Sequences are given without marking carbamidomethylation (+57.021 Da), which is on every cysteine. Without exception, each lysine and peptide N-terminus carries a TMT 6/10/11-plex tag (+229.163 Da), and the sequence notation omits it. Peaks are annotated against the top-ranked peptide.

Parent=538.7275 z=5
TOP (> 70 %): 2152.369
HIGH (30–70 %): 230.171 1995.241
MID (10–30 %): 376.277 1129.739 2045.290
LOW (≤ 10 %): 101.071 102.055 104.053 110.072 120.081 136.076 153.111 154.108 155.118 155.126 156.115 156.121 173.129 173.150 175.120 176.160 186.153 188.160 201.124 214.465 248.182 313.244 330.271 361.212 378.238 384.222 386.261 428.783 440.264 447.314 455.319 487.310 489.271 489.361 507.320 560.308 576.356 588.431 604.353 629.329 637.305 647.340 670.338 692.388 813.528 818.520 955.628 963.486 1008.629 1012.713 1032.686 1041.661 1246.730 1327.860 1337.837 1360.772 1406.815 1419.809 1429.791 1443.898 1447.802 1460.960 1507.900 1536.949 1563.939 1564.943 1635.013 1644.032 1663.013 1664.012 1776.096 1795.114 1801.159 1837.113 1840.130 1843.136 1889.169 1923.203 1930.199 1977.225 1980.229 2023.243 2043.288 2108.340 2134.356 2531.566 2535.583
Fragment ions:
imm Q 101.071
imm E 102.055
imm M 104.053
whole tag 230.171
b1 361.212
y1 376.277
y2 447.314
b2 489.271
b3 560.308
y3 576.356
b4-H2O 629.329
b4 647.340
y5 1032.686
y6 1129.739
b7 1246.730
b9 1360.772
a10 1419.809
b10-H2O 1429.791
y10 1443.898
b10 1447.802
y11 1801.159
y12 1930.199
y13 2043.288
Call: MQASIEKGGSLPKVEAK, probability 0.99
Modified residues: only the fixed ones
Chemical formula: C108[13C]16H213N25[15N]4O33S
Monoisotopic mass: 2688.6019 Da
Precursor mass error: -0.3 ppm
Explained intensity: 29%
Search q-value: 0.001
Protein: Nucleophosmin (NPM1, P06748)
Measured neutral mass: 2688.601 Da
Order taken from the database: K13-V14

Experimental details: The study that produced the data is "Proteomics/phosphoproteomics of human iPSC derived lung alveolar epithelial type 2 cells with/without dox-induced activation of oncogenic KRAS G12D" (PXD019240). Source organism: Homo sapiens. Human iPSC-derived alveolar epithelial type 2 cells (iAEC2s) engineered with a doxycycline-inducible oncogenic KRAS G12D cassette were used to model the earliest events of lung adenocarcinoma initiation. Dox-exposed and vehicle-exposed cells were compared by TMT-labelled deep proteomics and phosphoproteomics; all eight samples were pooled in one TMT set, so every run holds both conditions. The sample: strain: iPSC line with NKX2-1 GFP and SFTPC tdTomato reporters; material: iPSC-derived alveolar epithelial type 2 cells; genotype: doxycycline-inducible KRAS G12D in AAVS1; extract: whole proteome; tmt mix: doxycycline vs vehicle. Proteins were digested with trypsin. Instrument for these spectra: Q Exactive HF-X. Fragment m/z values are singly charged equivalents where a charge could be assigned, and as recorded otherwise.